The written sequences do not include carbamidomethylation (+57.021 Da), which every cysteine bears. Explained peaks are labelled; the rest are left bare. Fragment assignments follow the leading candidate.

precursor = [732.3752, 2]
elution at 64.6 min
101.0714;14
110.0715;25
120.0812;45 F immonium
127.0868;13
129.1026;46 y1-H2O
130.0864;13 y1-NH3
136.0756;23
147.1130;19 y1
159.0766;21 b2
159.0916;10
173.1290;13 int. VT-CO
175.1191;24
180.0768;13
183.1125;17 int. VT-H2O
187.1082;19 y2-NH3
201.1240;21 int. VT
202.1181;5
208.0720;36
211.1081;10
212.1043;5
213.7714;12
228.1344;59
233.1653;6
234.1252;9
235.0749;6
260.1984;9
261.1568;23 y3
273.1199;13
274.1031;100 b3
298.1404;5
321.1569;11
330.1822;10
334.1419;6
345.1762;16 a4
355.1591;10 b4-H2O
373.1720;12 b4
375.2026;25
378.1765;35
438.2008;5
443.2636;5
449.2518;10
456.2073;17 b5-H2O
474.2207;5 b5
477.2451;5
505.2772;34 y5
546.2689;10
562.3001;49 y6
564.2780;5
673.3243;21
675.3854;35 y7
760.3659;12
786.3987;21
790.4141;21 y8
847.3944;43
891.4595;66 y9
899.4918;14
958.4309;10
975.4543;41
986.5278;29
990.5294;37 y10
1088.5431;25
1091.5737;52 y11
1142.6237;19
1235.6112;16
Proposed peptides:
  TGN[+0.9840]VTVTDLGPFGGK (confidence 99%)
Calculated mass: 1462.7304 Da; Error: +3.7 ppm; Explained intensity: 51%; Bonds covered: 11 of 14; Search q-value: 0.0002; Observed mass: 1462.736 Da

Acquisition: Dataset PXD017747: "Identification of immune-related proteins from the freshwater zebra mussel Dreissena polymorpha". The biological material was derived from Dreissena polymorpha. Peptides were generated by digestion with trypsin. Acquired on Q Exactive HF.